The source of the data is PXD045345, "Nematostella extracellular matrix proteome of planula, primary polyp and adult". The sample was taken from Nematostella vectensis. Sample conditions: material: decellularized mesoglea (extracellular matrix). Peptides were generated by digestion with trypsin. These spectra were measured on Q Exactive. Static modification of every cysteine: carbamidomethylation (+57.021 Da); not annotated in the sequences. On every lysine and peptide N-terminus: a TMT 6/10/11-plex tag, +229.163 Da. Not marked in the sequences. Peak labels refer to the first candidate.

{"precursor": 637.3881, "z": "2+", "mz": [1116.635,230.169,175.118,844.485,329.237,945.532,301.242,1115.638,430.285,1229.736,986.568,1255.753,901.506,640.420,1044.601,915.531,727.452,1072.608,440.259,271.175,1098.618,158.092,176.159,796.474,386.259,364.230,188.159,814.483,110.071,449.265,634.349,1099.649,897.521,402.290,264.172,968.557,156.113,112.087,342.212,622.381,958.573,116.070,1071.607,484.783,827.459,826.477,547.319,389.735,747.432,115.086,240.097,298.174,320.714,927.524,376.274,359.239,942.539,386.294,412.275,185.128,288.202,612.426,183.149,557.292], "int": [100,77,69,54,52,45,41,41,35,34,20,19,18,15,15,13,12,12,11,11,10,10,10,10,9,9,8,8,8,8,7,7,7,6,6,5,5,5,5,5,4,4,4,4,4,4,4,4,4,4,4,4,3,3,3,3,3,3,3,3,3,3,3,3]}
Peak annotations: 175.118 y1; 288.202 y2; 359.239 y3; 547.319 y5; 634.349 y6; 747.432 y7; 844.485 y8; 945.532 y9; 329.237 b1; 430.285 b2; 640.420 b4; 727.452 b5; 814.483 b6; 915.531 b7; 986.568 b8; 1099.649 b9; 158.092 y1-NH3; 271.175 y2-NH3; 342.212 y3-NH3; 826.477 y8-H2O; 827.459 y8-NH3; 927.524 y9-H2O; 412.275 b2-H2O; 796.474 b6-H2O; 897.521 b7-H2O; 968.557 b8-H2O; 301.242 a1; 402.290 a2; 612.426 a4; 958.573 a8; 185.128 AL internal; 298.174 PLS internal; 557.292 PLSSTA internal; 112.087 imm. R-NH3; 230.169 cleaved tag
Candidate: VTPLSSTALR
Confidence in the match: 99%
PTMs: only the fixed ones
Theoretical neutral mass: 1272.7604 Da
Error: +0.9 ppm
Intensity explained: 60%
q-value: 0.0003
Protein: Neogenin/DCC (A0A0A7LUI7)
Taxon: Nematostella vectensis
Residues the ladder does not order: none